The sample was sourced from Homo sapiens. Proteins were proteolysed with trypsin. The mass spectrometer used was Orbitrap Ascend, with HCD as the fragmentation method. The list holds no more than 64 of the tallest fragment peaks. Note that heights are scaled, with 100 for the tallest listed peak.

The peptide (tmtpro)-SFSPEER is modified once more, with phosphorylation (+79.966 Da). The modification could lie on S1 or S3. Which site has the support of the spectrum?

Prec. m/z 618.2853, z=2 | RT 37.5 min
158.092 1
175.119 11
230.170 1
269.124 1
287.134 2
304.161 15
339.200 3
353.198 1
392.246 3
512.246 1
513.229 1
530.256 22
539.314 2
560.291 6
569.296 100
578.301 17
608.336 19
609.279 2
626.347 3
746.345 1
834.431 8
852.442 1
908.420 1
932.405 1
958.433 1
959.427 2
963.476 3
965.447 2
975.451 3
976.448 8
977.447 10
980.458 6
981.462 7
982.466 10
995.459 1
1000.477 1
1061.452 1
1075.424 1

The modified site is S3, giving (tmtpro)-SFS(ph)PEER. b1 at 392.246 and b2 at 539.314: consistent with S3, not with S1.

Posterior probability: 99%
Ion assignments: 158.09: y1-NH3; 175.12: y1; 287.13: y2-NH3; 304.16: y2; 392.25: b1; 512.25: y4-H2O; 513.23: y4-NH3; 530.26: y4; 539.31: b2; 569.30: parent-H3PO4²⁺; 608.34: b3-H3PO4; 609.28: parent-H2O²⁺; 746.35: y6-H3PO4; 834.43: b5-H3PO4; 932.41: b5; 963.48: b6-H3PO4; 1061.45: b6